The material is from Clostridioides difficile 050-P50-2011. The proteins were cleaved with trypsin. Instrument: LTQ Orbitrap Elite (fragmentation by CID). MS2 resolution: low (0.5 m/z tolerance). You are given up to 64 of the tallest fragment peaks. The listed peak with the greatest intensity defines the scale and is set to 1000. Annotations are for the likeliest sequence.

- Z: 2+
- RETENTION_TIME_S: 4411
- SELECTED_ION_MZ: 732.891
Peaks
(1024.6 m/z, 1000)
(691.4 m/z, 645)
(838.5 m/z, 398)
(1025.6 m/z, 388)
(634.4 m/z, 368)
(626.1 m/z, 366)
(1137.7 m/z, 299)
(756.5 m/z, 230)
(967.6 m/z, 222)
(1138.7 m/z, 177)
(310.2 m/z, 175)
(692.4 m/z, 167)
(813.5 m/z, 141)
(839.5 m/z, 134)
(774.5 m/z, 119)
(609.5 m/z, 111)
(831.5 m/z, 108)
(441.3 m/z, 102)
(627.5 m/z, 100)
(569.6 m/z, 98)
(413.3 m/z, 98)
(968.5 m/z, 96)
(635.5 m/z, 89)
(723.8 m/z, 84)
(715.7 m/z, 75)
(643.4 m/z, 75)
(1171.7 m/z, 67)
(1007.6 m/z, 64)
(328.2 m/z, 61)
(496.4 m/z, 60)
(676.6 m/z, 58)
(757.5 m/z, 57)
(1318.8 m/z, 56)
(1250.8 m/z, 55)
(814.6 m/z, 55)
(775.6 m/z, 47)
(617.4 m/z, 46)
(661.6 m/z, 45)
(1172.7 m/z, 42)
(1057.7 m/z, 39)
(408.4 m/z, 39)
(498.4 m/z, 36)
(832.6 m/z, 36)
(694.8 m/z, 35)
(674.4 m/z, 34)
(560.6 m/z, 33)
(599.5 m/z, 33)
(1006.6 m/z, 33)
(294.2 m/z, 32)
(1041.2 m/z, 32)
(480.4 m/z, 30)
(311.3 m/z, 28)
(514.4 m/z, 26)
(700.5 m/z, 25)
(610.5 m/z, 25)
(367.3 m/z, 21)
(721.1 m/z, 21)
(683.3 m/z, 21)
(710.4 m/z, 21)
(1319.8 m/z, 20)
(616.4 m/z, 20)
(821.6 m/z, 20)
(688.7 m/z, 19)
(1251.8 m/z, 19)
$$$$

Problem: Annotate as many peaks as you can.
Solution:
y2 +FK: 294.2
y3 +N: 408.4
y5 +PE: 634.4
y6 +G: 691.4
y7 +F: 838.5
y8 +E: 967.6
y9 +G: 1024.6
y10 +I: 1137.7
y10(2+): 569.6
y11 +I: 1250.8
y11(2+): 626.1
y12(2+) +T: 676.6
b3 +LTI: 328.2
b4 +I: 441.3
b5 +G: 498.4
b6 +E: 627.5
b7 +F: 774.5
b8 +G: 831.5
b10 +PE: 1057.7
b11 +N: 1171.7
b12 +F: 1318.8
y5-H2O: 616.4
y5-NH3: 617.4
y6-NH3: 674.4
y9-H2O: 1006.6
y9-NH3: 1007.6
b3-H2O: 310.2
b5-H2O: 480.4
b6-H2O: 609.5
b7-H2O: 756.5
b8-H2O: 813.5
a4: 413.3
a6: 599.5
prec-H2O(2+): 723.8
b6-H2O iso1: 610.5
y5 iso1: 635.5
y6 iso1: 692.4
b7-H2O iso1: 757.5
b7 iso1: 775.6
b8 iso1: 832.6
y7 iso1: 839.5
y8 iso1: 968.5
y9 iso1: 1025.6
y10 iso1: 1138.7
b11 iso1: 1172.7
y11 iso1: 1251.8
b12 iso1: 1319.8

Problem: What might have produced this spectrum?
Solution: LTIIGEFGPENFK (prob. 0.99)

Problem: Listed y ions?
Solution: y2, y3, y5, y6, y7, y8, y9, y10, y11 and y12.

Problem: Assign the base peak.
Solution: The signal at m/z 1024.6 is annotated y9: the last 9 residues (GEFGPENFK), charge 1+.

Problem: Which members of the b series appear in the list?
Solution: b3, b4, b5, b6, b7, b8, b10, b11 and b12.